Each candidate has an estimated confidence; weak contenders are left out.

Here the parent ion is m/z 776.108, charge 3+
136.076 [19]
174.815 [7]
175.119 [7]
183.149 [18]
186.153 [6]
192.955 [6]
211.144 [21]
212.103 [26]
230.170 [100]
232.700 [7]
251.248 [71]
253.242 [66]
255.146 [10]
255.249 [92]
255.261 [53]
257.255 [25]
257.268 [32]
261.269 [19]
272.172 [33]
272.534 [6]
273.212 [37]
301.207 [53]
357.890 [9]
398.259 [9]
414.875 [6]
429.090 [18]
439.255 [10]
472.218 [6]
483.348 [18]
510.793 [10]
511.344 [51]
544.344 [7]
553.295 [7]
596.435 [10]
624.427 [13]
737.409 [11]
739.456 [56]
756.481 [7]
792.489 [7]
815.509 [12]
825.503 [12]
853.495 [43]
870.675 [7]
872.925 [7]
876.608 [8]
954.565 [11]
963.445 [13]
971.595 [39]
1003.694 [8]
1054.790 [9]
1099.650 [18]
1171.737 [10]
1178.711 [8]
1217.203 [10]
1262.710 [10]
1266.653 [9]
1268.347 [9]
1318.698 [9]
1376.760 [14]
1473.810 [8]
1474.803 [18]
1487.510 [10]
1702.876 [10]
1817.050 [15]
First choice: [+229.1629]-APLIDNPNYQGVWK[+229.1629]PR
Confidence in the match: 99%
Other candidates: none close
Modified residues: a TMT 6/10/11-plex tag on the N-terminus and a TMT 6/10/11-plex tag on K14
Formula: C102[13C]8H170N26[15N]2O27
Monoisotopic mass: 2325.2999 Da
Share of listed intensity explained: 48%
Matched peaks:
y1	175.12
y2	272.17
y4	815.51
y6	971.60
y7	1099.65
y8	1262.71
y9	1376.76
y10	1473.81
y10^2	737.41
y12	1702.88
b1	301.21
b2	398.26
b3	511.34
b4	624.43
b5	739.46
b6	853.50
y2-17	255.15
y6-17	954.57
a1	273.21
a3	483.35
a4	596.44
a6	825.50
internal PLID	439.26
internal PLIDN	553.30
immonium Y	136.08
cleaved tag	230.17

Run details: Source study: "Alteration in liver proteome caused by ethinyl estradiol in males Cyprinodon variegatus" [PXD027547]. Source organism: Cyprinodon variegatus. Enzyme: trypsin. Acquired on LTQ Orbitrap Elite.